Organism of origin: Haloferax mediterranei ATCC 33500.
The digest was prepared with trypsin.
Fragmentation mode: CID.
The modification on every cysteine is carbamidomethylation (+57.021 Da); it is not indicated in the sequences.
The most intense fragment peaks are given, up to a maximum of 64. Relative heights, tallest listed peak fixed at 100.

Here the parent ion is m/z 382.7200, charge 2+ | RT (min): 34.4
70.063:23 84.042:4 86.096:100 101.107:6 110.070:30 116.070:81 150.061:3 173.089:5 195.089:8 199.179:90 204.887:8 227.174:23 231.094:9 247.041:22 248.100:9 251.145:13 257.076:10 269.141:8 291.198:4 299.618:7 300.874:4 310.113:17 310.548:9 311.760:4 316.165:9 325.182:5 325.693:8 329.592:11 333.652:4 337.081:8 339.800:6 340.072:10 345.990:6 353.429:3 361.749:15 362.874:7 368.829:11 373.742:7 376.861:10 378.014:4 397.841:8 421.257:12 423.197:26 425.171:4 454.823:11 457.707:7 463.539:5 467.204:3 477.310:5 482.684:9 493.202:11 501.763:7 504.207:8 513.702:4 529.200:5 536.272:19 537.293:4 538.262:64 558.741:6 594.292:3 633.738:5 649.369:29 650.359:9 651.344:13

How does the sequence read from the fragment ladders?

Charge 2+ and m/z 382.7200 put the neutral mass of the precursor at 763.425 Da.

y series | from C-terminus | start H2O + H+ (19.018):
y1 116.070: +97.052 = P
y2 231.094: +115.024 = D
y4 425.171: +194.077 = perhaps G + H (order unknown)
y5 538.262: +113.091 = L/I
y6 651.344: +113.082 = L/I
The gap from the last y ion to the whole peptide (MH+) is 113.09, which corresponds to L/I

b ladder, starting at 1.007 for a proton, read from the N-terminus:
b2 227.174: +226.167 = a gap consistent with L/I + L/I
b4 477.310: +250.136 = perhaps H + L/I (order unknown)
b6 649.369: +172.059 = perhaps D + G (order unknown)
Taking water and the last b ion from MH+ leaves 97.05 = P

Given the precursor mass, the b ion at 477.310 and the y ion at 425.171 break bonds that are 137.04 apart: H
Given the precursor mass, the b ion at 477.310 and the y ion at 231.094 break bonds that are 57.04 apart: G

This spectrum was matched to LIIHGDP, which has a computed mass of 763.423 Da. The ladders do not distinguish L from I.

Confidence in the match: fairly confident, 95%
Peak assignments:
ion	m/z
y1	116.070
y2	231.094
y4	425.171
y5	538.262
y6	651.344
b2	227.174
b4	477.310
b6	649.369
b6²⁺	325.182
a2	199.179
HGD internal	310.113
IHGD internal	423.197
P immonium	70.063
L/I immonium	86.096
H immonium	110.070